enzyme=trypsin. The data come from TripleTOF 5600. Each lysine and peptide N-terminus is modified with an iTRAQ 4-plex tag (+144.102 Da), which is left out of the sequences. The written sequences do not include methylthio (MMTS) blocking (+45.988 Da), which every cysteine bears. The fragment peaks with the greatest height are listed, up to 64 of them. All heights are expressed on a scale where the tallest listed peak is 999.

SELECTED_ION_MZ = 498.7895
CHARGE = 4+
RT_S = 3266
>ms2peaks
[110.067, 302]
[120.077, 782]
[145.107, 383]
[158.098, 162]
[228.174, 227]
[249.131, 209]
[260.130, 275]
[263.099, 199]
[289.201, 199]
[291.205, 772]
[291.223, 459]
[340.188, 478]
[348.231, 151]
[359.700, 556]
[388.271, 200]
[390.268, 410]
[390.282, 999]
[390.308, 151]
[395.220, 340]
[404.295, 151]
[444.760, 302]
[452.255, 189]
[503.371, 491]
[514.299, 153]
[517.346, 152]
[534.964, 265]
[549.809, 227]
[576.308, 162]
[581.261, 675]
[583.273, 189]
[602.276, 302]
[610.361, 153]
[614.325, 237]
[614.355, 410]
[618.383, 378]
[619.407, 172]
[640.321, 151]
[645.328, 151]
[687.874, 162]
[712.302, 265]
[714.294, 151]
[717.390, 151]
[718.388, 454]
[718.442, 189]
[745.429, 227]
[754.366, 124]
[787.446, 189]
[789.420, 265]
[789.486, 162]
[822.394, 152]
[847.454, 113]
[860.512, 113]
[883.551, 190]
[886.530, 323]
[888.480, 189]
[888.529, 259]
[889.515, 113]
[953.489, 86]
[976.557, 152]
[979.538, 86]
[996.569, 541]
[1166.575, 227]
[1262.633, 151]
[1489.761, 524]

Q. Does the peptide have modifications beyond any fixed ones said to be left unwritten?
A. No, there is none to report.

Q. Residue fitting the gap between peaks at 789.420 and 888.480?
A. The spacing comes out at 99.060. That corresponds to valine (V), residue mass 99.068.

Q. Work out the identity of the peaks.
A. 390.282 is y2 +VK, 503.371 is y3 +I, 618.383 is y4 +D, 718.388 is b4, 359.700 is b4++, 789.420 is b5 +A, 395.220 is b5++, 888.480 is b6 +V, 444.760 is b6++, 614.355 is b9++ +PIE, 687.874 is b10++ +F, 1489.761 is b11 +D, 996.569 is precursor++, 340.188 is internal-PIE, 602.276 is internal-PIEFD, 120.077 is immonium F, 145.107 is tag ion

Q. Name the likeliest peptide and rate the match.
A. DKADAVPIEFDIVK
How sure: 0.99
Not ruled out: -

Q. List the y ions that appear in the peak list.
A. y2, y3 and y4.